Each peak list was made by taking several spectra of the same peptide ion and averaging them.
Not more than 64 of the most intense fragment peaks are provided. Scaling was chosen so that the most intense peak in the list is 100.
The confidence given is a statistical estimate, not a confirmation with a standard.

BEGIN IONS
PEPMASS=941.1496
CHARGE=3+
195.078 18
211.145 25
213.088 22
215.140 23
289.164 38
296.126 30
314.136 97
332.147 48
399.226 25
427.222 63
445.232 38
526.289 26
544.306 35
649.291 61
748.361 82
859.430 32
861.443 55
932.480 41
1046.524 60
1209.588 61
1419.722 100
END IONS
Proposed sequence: ETTIVWEKETGKPIYNAIVWQC[Carbamidomethyl]R
Confidence in the match: 99%
PTMs: carbamidomethylation on C22
Bonds covered: 10 of 22
Protein: Glycerol kinase (glpK, P0A6F3)
Species: Escherichia coli
Residues whose order the peaks leave open: E1-T3, V5-E7, K8-K12, P13-I14, W20-R23
Fragment matches: y4 at 649.291, y5 at 748.361, y6 at 861.443, y7 at 932.480, y8 at 1046.524, y9 at 1209.588, y11 at 1419.722, b3 at 332.147, b4 at 445.232, b7 at 859.430, b2-H2O at 213.088, b3-H2O at 314.136, b4-H2O at 427.222, b5-H2O at 526.289, int(PI) at 211.145, int(TI) at 215.140

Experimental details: The sample was obtained from Escherichia coli. How were the ions fragmented? By HCD.